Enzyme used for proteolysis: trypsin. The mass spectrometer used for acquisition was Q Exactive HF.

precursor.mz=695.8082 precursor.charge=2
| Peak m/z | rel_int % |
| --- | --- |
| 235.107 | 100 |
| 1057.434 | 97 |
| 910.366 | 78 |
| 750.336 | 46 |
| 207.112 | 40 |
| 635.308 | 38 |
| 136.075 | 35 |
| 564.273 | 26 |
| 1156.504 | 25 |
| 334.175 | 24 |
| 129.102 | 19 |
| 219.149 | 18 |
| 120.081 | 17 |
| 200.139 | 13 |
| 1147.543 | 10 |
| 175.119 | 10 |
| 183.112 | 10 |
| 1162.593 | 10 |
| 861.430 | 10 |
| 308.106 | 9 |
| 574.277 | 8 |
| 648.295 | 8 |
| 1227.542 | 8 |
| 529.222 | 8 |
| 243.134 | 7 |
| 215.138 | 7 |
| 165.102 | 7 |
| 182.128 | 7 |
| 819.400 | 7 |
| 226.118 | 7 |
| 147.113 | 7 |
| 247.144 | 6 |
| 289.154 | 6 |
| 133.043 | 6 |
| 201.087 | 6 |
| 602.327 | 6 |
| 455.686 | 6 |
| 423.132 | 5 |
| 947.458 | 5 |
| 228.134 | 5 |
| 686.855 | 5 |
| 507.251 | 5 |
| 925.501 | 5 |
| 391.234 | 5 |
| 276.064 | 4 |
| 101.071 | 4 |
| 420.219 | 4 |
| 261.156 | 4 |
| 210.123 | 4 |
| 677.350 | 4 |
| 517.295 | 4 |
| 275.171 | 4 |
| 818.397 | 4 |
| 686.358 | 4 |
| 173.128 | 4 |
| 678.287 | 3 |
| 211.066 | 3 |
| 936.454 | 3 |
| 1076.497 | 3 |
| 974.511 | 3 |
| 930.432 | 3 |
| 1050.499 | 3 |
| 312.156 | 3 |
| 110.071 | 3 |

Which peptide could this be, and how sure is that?
YAVFC(cam)DAGSSGTR 0.99

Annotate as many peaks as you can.
120.081,F immonium
133.043,C(cam) immonium
136.075,Y immonium
175.119,y1
207.112,a2
219.149,internal VF-CO
235.107,b2
247.144,internal VF
276.064,internal C(cam)D
308.106,internal FC(cam)
334.175,b3
420.219,y4
423.132,internal FC(cam)D
455.686,y9++
507.251,y5
529.222,y10++
564.273,y6
635.308,y7
750.336,y8
910.366,y9
1057.434,y10
1156.504,y11
1227.542,y12